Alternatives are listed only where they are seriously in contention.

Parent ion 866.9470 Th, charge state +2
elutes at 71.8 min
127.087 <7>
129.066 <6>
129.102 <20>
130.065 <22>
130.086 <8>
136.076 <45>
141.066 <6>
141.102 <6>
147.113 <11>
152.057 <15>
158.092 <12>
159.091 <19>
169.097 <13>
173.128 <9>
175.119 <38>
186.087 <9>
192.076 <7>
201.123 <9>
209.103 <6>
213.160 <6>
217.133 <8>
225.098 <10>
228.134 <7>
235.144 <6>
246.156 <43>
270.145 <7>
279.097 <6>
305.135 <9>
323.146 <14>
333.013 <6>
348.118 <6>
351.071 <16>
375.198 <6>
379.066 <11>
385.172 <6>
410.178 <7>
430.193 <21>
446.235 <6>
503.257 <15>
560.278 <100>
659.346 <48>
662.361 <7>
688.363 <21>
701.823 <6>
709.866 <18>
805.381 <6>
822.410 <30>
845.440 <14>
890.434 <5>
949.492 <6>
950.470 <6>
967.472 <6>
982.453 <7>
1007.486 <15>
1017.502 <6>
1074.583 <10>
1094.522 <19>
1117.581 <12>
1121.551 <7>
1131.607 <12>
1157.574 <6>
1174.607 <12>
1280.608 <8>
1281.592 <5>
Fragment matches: y1 +K (147.113) | y9 (949.492) | y11 +PA (1117.581) | y12 +G (1174.607) | y14^2 +PF (709.866) | b3 +LGG (228.134) | y1-H2O (129.102) | y1-NH3 (130.086) | y12-NH3 (1157.574)
Match: LGGSPFGPAGTGK[+43.0058]TESVK [30%]

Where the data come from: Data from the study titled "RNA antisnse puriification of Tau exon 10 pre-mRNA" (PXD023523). The biological material was derived from Homo sapiens. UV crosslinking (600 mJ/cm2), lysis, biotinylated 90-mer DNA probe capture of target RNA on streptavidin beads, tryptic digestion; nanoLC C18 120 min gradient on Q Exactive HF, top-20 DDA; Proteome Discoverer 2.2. Digest: trypsin. Data were collected with HCD fragmentation on Q Exactive HF.